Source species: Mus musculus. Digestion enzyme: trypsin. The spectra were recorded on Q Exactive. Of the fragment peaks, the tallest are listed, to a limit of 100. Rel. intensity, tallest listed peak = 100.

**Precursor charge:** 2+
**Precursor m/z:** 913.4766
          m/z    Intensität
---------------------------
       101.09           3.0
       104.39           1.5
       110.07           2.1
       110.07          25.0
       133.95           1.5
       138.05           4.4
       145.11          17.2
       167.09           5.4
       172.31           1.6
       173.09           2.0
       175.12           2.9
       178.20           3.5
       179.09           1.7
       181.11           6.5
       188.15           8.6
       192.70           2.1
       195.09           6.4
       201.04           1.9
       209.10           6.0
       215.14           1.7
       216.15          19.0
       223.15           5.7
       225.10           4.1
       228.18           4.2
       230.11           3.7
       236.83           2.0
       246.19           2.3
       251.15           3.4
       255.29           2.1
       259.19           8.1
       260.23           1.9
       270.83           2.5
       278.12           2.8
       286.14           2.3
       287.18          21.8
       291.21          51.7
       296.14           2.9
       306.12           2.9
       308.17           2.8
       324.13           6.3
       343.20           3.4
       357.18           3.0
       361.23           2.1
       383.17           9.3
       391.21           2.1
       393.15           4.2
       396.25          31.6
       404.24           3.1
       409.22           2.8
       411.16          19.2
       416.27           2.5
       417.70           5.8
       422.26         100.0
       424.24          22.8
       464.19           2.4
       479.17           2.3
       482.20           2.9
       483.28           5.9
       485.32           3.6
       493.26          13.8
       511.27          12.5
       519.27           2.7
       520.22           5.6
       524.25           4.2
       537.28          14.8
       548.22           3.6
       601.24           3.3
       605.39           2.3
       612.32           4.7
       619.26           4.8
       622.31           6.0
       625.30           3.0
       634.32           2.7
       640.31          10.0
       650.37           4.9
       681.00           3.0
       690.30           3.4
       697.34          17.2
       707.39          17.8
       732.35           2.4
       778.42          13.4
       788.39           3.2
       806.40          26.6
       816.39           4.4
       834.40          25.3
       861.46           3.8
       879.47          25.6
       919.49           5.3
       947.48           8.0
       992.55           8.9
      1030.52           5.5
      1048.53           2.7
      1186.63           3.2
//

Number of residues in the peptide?
15 residues.

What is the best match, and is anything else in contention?
[+144.1021]-AAHSEGHITAGLDMK[+144.1021]
Probability correct: 0.99
Alternatives: none

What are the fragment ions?
imm. H at 110.07 | intact tag at 145.11 | int GH-CO at 167.09 | int TA at 173.09 | int AH-CO at 181.11 | a1 at 188.15 | int GH at 195.09 | int AH at 209.10 | b1 at 216.15 | int HI-CO at 223.15 | int HS at 225.10 | int TAG at 230.11 | int HI at 251.15 | a2 at 259.19 | int AHS-H2O at 278.12 | int GLD at 286.14 | b2 at 287.18 | y1 at 291.21 | int AHS at 296.14 | int EGH-H2O at 306.12 | int GHI at 308.17 | int EGH at 324.13 | int ITAG at 343.20 | int AGLD at 357.18 | a3 at 396.25 | y2-H2O at 404.24 | int GHIT at 409.22 | int HSEG at 411.16 | b7(2+) at 417.70 | y2 at 422.26 | b3 at 424.24 | a4 at 483.28 | b4-H2O at 493.26 | b4 at 511.27 | y3-H2O at 519.27 | y3 at 537.28 | a5 at 612.32 | b5-H2O at 622.31 | b5 at 640.31 | y4 at 650.37 | b6 at 697.34 | y5 at 707.39 | y6 at 778.42 | a7 at 806.40 | b7-H2O at 816.39 | b7 at 834.40 | y7-H2O at 861.46 | y7 at 879.47 | a8 at 919.49 | b8 at 947.48 | y8 at 992.55 | b9-H2O at 1030.52 | b9 at 1048.53 | y10 at 1186.63

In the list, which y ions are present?
y1, y2, y3, y4, y5, y6, y7, y8 and y10.

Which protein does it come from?
T-complex protein 1 subunit beta (Cct2, P80314), residues 467 to 481.